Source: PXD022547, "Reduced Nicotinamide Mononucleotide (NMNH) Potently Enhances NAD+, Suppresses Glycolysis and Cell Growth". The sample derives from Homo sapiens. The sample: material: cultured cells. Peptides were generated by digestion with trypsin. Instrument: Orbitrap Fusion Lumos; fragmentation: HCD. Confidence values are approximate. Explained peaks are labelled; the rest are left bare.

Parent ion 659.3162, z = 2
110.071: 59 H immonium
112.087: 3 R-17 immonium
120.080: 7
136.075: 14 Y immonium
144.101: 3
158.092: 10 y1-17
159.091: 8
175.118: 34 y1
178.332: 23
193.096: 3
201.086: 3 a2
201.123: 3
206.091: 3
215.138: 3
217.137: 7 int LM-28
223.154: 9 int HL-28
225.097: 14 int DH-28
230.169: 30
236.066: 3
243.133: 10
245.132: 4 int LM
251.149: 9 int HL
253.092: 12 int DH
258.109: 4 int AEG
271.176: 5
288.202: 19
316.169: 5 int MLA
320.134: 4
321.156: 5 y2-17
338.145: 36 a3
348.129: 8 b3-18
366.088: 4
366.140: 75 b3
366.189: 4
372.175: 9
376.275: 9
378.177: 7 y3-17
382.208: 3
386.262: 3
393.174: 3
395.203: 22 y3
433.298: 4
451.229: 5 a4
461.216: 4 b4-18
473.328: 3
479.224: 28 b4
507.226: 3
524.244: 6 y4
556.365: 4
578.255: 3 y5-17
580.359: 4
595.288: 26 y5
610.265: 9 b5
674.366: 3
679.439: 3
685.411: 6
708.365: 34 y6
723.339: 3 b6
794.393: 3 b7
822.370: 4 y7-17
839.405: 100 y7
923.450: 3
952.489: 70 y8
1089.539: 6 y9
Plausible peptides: {"(ac)-ADHLMLAEGYR": "99%"}
Mods: acetylation on the N-terminus
Calculated monoisotopic mass: 1316.6183 Da
Error: -0.4 ppm
Explained intensity: 77%
Bonds covered: 8 of 10
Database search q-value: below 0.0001
Protein match: Cbp/p300-interacting transactivator 4 (CITED4, Q96RK1)
Organism: Homo sapiens
Measured neutral mass: 1316.618 Da
Order not shown by the fragments: A1-D2, G9-Y10